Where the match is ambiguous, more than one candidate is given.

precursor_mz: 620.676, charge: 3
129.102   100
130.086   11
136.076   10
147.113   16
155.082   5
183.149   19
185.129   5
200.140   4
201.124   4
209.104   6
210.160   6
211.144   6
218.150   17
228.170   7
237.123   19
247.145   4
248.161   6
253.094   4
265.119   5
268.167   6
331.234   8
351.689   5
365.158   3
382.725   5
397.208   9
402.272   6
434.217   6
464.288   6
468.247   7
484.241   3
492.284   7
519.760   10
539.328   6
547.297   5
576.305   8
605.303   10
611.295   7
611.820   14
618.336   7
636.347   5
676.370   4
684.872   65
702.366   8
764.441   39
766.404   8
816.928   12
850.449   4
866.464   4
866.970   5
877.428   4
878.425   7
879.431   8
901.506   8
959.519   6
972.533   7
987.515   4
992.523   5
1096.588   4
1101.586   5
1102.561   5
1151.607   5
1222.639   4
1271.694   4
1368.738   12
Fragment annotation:
y1+	147.11
y2+	218.15
y3+	331.23
y4+	402.27
y5+	539.33
y7+	764.44
y7++	382.73
y8+	901.51
y9+	972.53
y10+	1101.59
y12+	1271.69
y12++	636.35
y13+	1368.74
y13++	684.87
y14++	766.40
y15++	816.93
y16++	866.46
b2+	228.17
b4+	492.28
b9+	959.52
b10+	1096.59
y1-H2O+	129.10
y1-NH3+	130.09
y2-H2O+	200.14
y2-NH3+	201.12
b2-H2O+	210.16
b2-NH3+	211.14
a4+	464.29
internal PG	155.08
internal AL	185.13
internal AH	209.10
internal TY-CO	237.12
internal TY	265.12
internal PGL	268.17
internal PGLE	397.21
internal AHPQ	434.22
internal PGLEA	468.25
internal PQHAL	547.30
internal PGLEAH	605.30
internal PQHALA	618.34
Y immonium	136.08
y16++ M+1	866.97
Match: KVTYPGLEAHPQHALAK
Chance of being right: 99%
Mods: none
Calculated monoisotopic mass: 1859.0054 Da
Bond coverage: 14 of 16
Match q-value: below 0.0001
Organism: Myxococcus xanthus
Precursor neutral mass: 1859.006 Da
Stretches of unproven order: G6-L7, P11-Q12

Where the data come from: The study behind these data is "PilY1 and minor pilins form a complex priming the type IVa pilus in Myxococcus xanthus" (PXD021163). Material from Myxococcus xanthus DK 1622 was analysed. Proteolysis: trypsin. Spectrometer: Q Exactive.